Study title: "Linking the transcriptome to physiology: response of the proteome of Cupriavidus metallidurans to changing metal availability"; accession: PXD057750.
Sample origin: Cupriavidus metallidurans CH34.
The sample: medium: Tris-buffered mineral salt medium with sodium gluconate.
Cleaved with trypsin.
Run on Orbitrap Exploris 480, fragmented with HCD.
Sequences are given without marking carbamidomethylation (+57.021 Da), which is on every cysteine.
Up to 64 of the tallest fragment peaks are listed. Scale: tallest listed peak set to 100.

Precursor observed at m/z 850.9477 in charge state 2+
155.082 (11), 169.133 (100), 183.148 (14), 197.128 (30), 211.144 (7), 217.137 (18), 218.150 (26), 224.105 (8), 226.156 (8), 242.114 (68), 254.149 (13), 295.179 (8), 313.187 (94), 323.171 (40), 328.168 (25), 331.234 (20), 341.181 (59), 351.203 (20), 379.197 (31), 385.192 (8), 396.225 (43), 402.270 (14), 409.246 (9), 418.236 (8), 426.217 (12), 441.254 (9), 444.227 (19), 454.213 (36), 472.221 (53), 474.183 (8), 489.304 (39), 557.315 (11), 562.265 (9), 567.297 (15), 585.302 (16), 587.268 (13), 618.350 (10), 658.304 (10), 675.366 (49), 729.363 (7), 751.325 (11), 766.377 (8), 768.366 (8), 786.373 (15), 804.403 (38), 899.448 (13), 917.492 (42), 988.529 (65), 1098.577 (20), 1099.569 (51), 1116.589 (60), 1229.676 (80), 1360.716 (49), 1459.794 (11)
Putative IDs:
#1 SGPVMIQALEGESAIAK (near certain, 99%)
Elemental formula: C73H125N19O25S; Calculated monoisotopic mass: 1699.8815 Da; Precursor mass error: -0.4 ppm; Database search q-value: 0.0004; Source protein: Nucleoside diphosphate kinase (ndk, Q1LLI7); Residues: 69-85; Taxon: Cupriavidus metallidurans; Observed mass: 1699.881 Da; Termini: one end was not made by the enzyme
Peak labels: 155.082 internal-GP, 169.133 internal-PV-CO, 197.128 internal-PV, 218.150 y2, 224.105 b3-H2O, 242.114 b3, 254.149 internal-GPV, 313.187 a4, 323.171 b4-H2O, 328.168 internal-PVM, 331.234 y3, 341.181 b4, 385.192 internal-GPVM, 402.270 y4, 441.254 internal-PVMI, 444.227 a5, 454.213 b5-H2O, 472.221 b5, 489.304 y5, 557.315 a6, 567.297 b6-H2O, 585.302 b6, 618.350 y6, 675.366 y7, 804.403 y8, 917.492 y9, 988.529 y10, 1098.577 y11-H2O, 1099.569 y11-NH3, 1116.589 y11, 1229.676 y12, 1360.716 y13, 1459.794 y14